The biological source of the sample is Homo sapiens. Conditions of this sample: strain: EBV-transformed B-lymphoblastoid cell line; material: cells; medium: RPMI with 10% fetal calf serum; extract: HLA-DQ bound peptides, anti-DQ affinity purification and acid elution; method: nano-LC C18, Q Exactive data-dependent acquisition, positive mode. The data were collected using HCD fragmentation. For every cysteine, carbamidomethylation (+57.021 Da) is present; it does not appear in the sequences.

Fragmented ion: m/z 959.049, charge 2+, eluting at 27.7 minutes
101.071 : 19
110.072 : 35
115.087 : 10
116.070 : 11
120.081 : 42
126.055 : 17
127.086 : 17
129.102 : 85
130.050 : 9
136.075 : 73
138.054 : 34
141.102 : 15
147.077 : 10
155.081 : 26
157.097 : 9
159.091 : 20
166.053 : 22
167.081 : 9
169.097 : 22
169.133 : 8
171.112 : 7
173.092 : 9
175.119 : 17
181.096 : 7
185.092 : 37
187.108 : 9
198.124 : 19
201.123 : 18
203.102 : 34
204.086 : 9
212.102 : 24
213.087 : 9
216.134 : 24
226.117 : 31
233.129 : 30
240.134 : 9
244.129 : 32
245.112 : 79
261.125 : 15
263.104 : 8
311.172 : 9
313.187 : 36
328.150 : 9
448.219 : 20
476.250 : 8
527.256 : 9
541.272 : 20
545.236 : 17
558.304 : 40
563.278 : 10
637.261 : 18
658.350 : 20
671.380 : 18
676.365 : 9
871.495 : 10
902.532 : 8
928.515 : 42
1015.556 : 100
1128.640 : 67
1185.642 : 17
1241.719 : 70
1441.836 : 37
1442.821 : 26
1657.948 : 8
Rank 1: YPSKSILLSGTVLPSAQR - 65%; YPSKSIILSGTVLPSAQR - 35%
Measured neutral mass: 1916.083 Da
Marked peaks for the first candidate:
  1015.556 y10
  136.075 imm(Y)
  1241.719 y12
  1128.640 y11
  928.515 y9
  558.304 y5
  1441.836 y14
  313.187 internal-PSK
  233.129 a2
  541.272 y5-NH3
  658.350 b6-H2O
  101.071 imm(Q)
  671.380 y6
  175.119 y1
  261.125 b2
  871.495 y8
  563.278 b5
  676.365 b6
  902.532 b8
  476.250 b4